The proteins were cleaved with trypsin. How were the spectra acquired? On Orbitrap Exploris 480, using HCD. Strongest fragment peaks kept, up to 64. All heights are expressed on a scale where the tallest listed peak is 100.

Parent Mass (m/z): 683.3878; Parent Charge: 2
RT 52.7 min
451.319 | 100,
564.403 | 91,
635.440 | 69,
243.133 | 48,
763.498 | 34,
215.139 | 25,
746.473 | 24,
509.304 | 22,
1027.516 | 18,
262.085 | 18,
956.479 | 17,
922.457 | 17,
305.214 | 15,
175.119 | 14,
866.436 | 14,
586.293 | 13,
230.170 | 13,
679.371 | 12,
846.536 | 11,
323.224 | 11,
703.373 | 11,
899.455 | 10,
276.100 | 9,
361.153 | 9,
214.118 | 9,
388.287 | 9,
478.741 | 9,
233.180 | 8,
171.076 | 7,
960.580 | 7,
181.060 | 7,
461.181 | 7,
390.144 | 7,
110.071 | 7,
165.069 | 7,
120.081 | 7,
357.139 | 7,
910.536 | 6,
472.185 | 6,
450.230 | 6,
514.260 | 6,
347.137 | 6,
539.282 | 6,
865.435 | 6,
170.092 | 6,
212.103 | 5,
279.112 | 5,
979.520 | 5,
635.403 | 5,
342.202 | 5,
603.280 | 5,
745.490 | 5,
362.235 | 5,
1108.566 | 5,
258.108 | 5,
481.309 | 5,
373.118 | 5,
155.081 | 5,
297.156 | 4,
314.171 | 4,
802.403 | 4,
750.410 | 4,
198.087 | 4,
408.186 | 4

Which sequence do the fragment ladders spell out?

The precursor has m/z 683.3878 and charge 2+, which gives a neutral mass of 1364.761 Da.

y ions read from the C-terminal end; the starting point is water plus a proton (19.018):
y1 451.319: +432.301 = K(+304.21)
y2 564.403: +113.084 = L/I
y3 635.440: +71.037 = A
y4 763.498: +128.058 = Q
y5 910.536: +147.038 = M(+15.99)
Mass difference, last y ion to MH+: 455.23 = a gap that this step does not resolve

b series from the N-terminal end, starting value H+ (1.007):
b2 243.133: +242.126 = perhaps E + L/I (order unknown)
b3 342.202: +99.069 = V
b5 603.280: +261.078 = perhaps C(+57.02) + T, or M(+15.99) + N (order unknown)

From b 342.202, y 910.536 and the neutral mass: 114.04 = N

These singly charged ions give only part of the sequence: (242.126 Da)VNM[Oxidation]QALK[TMTpro]. Read L as L or I.

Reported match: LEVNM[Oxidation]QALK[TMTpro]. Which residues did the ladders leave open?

- LE: calculated 242.127, observed 242.126
The whole peptide comes to 1364.766 Da, against 1364.761 measured.

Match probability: 99%
Peak annotations:
451.319 y1
564.403 y2
635.440 y3
763.498 y4
910.536 y5
243.133 b2
342.202 b3
603.280 b5
745.490 y4-H2O
746.473 y4-NH3
846.536 y5-CH4SO
960.580 y6-CH4SO
539.282 b5-CH4SO
215.139 a2
214.118 VN internal
262.085 NM[Oxidation] internal
276.100 M[Oxidation]Q internal
347.137 M[Oxidation]QA internal
361.153 VNM[Oxidation] internal
390.144 NM[Oxidation]Q internal
461.181 NM[Oxidation]QA internal
305.214 intact tag